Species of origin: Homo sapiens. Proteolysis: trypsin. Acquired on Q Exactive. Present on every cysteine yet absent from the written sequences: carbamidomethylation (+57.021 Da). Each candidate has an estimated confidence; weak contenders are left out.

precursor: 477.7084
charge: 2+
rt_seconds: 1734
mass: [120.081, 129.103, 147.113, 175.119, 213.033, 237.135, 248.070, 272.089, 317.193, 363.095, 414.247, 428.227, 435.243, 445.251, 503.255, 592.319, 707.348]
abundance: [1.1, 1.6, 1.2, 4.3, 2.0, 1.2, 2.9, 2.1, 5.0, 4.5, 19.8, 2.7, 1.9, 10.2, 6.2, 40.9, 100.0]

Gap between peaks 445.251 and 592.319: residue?
Measured gap 147.068 versus residue mass 147.068: a match to phenylalanine (F).

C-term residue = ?
The residue is arginine (R).

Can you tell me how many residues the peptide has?
It contains 8 residues.

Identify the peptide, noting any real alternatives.
SCDFQAAR (firm, 99%)

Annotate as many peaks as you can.
120.081 imm F; 175.119 y1+; 248.070 b2+; 317.193 y3+; 363.095 b3+; 428.227 y4-NH3+; 445.251 y4+; 592.319 y5+; 707.348 y6+

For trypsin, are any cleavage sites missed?
No site was missed.

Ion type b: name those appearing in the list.
b2 and b3.